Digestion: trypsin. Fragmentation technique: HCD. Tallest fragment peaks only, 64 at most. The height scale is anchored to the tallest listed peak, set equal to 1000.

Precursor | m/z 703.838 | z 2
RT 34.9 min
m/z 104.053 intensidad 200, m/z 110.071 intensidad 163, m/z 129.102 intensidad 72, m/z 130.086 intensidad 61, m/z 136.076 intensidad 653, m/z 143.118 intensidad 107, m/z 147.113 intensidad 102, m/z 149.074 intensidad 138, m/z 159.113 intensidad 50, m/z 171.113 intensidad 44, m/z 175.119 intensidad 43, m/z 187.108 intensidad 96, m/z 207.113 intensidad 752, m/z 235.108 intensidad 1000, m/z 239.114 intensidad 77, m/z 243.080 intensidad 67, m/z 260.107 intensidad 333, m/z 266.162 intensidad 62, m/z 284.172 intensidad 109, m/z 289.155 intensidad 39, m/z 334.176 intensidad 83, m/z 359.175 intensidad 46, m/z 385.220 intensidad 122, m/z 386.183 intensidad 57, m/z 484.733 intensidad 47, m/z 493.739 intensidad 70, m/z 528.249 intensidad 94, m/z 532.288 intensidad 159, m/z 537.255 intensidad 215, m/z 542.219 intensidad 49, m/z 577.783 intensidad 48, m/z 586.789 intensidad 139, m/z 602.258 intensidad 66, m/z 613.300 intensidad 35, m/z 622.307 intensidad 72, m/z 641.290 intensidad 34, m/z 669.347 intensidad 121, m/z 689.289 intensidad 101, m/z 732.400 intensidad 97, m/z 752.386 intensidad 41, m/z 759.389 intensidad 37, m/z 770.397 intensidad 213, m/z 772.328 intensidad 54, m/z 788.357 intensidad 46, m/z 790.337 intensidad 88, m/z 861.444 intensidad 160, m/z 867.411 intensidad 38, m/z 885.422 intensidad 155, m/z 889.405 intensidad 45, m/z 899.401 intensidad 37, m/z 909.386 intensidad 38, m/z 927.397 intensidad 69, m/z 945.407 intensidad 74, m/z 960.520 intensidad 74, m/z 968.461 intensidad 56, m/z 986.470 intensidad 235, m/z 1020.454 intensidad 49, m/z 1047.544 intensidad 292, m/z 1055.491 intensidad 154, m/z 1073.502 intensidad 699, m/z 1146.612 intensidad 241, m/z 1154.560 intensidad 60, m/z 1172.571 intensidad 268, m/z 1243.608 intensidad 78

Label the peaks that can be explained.
y1+ +K at 147.113, y2+ +H at 284.172, y3+ +T at 385.220, y4+ +F at 532.288, y5+ +H at 669.347, y6+ +T at 770.397, y7+ +D at 885.422, y8+ +T at 986.470, y8++ at 493.739, y9+ +S at 1073.502, y9++ at 537.255, y10+ +V at 1172.571, y10++ at 586.789, y11+ +A at 1243.608, y11++ at 622.307, b2+ +YA at 235.108, b3+ +V at 334.176, y1-H2O+ at 129.102, y1-NH3+ at 130.086, y2-H2O+ at 266.162, y6-H2O+ at 752.386, y7-H2O+ at 867.411, y8-H2O+ at 968.461, y8-H2O++ at 484.733, y9-H2O+ at 1055.491, y9-H2O++ at 528.249, y10-H2O+ at 1154.560, y10-H2O++ at 577.783, y11-H2O++ at 613.300, a2+ at 207.113, int. AV-CO at 143.118, int. VS-CO at 159.113, int. AV at 171.113, int. VS at 187.108, int. TH at 239.114, int. THF at 386.183, immonium H at 110.071, immonium Y at 136.076

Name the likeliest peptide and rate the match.
- YAVSTDTHFTHK (confident, 99%)

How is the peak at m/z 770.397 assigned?
The ion at m/z 770.397 is y6+, corresponding to the last 6 residues (THFTHK), charge 1+.

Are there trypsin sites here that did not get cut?
None.